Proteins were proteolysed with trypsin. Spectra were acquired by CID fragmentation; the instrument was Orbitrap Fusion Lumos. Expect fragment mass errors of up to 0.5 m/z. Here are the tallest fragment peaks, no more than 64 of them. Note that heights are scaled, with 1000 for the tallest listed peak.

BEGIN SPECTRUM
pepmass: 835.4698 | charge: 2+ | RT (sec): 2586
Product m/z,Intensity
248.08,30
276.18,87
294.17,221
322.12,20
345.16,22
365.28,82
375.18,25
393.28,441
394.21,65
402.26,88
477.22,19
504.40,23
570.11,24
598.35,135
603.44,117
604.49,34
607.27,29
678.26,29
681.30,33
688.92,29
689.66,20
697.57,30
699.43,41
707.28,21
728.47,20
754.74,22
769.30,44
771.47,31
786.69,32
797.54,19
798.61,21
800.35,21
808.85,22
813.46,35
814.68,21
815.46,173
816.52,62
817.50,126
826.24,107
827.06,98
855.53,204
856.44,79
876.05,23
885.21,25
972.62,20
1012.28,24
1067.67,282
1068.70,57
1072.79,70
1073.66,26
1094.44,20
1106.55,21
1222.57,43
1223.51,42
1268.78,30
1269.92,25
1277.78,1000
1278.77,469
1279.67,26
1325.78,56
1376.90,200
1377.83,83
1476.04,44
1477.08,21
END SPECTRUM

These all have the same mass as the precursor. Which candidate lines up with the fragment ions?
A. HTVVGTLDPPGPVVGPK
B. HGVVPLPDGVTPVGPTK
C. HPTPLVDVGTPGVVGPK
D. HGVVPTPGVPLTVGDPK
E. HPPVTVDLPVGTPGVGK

B; HGVVPLPDGVTPVGPTK. Count of matched b and y ions: 0 for A, 19 for B, 1 for C, 7 for D and 2 for E.

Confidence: secure, 99%
Fragment ions: 1277.78 (y(13)); 1278.77 (y(13)+i); 393.28 (b(4)); 1067.67 (y(11)); 294.17 (b(3)); 855.53 (y(9)); 1376.90 (y(14)); 815.46 (b(8)); 598.35 (y(6)); 603.44 (b(6)); 826.24 (prec-H2O²⁺); 402.26 (y(4)); 276.18 (b(3)-H2O); 1377.83 (y(14)+i); 365.28 (a(4)); 856.44 (y(9)+i); 394.21 (b(4)+i); 816.52 (b(8)+i); 1068.70 (y(11)+i); 1325.78 (b(14)); 1476.04 (y(15)); 699.43 (y(7)); 604.49 (b(6)+i); 1268.78 (b(13)); 248.08 (y(2)); 688.92 (y(14)²⁺); 375.18 (b(4)-H2O); 1269.92 (b(13)+i); 345.16 (y(3)); 1477.08 (y(15)+i); 798.61 (y(8)); 797.54 (b(8)-H2O)